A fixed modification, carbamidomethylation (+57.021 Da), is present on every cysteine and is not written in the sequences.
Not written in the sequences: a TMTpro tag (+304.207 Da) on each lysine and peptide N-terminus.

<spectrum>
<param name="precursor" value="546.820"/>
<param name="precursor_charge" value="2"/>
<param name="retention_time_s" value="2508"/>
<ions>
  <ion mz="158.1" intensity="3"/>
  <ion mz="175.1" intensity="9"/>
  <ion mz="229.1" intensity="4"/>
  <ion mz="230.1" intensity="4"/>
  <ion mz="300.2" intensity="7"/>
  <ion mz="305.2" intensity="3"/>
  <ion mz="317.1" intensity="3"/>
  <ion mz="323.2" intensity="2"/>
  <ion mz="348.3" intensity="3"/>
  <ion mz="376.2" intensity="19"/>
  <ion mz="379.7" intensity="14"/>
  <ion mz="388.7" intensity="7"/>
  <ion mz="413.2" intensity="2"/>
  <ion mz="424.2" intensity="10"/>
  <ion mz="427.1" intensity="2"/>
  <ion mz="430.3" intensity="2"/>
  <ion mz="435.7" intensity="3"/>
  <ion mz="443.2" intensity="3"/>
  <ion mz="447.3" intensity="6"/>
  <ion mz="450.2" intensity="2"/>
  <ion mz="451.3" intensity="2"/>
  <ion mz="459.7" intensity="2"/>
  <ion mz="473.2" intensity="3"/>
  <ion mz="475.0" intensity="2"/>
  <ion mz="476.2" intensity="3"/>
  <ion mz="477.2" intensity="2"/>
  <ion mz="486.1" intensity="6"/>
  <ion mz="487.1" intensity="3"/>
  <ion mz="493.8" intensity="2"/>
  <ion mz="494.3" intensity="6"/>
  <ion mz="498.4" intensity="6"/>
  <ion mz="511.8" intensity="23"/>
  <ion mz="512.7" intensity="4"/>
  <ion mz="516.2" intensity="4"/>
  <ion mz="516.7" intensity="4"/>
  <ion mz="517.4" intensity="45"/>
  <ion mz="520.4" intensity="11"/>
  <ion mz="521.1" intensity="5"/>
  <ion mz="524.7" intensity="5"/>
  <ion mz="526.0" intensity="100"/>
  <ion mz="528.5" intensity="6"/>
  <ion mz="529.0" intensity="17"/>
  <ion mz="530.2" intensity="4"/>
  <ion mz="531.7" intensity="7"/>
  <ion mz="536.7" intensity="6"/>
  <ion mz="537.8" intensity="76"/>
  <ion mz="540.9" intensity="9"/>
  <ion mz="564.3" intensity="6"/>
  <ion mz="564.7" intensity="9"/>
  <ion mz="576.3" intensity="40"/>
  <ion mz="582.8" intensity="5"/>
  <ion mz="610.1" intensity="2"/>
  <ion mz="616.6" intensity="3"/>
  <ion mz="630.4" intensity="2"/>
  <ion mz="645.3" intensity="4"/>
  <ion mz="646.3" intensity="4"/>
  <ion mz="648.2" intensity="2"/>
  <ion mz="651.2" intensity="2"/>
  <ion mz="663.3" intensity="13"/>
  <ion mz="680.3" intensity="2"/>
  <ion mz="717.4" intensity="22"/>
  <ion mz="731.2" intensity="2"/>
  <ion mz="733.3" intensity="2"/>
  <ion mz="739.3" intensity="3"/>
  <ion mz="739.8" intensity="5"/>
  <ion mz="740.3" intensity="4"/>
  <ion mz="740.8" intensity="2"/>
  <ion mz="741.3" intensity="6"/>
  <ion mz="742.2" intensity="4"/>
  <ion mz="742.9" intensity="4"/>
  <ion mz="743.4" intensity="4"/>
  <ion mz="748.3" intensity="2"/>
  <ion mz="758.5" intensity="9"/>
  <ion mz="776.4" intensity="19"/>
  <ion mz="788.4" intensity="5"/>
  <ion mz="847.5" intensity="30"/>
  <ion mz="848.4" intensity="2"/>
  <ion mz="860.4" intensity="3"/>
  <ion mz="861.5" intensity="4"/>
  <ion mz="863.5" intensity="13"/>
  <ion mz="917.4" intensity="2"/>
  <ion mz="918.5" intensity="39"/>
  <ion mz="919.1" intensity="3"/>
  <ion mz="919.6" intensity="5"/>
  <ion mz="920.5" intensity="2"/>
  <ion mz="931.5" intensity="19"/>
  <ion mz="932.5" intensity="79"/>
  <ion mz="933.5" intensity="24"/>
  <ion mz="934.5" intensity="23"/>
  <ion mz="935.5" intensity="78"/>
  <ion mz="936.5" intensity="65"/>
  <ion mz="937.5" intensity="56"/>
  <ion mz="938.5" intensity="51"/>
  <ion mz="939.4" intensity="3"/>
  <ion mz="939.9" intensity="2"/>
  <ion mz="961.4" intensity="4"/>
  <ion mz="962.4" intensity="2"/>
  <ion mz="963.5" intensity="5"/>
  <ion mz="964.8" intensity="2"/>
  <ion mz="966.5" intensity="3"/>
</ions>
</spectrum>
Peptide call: AAESIAAR, probability 0.99
Theoretical neutral mass: 1091.6260 Da; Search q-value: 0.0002; Measured neutral mass: 1091.625 Da
Annotated peaks: 537.8 -> p-H2O++, 517.4 -> y5, 576.3 -> b3, 918.5 -> b7, 847.5 -> b6, 717.4 -> y7, 376.2 -> b1, 776.4 -> b5, 663.3 -> b4, 175.1 -> y1, 758.5 -> b5-H2O, 300.2 -> y3-NH3, 447.3 -> b2, 645.3 -> b4-H2O, 229.1 -> y2-NH3, 158.1 -> y1-NH3, 348.3 -> a1, 317.1 -> y3, 848.4 -> b6 isotope, 430.3 -> y4

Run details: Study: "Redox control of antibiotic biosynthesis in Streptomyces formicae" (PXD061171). Material from Streptomyces formicae was analysed. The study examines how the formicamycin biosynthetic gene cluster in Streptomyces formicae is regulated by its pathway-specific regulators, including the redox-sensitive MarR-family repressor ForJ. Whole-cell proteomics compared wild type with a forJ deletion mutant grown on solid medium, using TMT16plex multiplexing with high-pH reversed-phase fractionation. Sample conditions: material: whole-cell biomass; medium: SFM agar; time: 5 days growth. The protease here was trypsin. Instrument: Orbitrap Eclipse, CID. Fragment masses are of low resolution, good to about 0.5 m/z.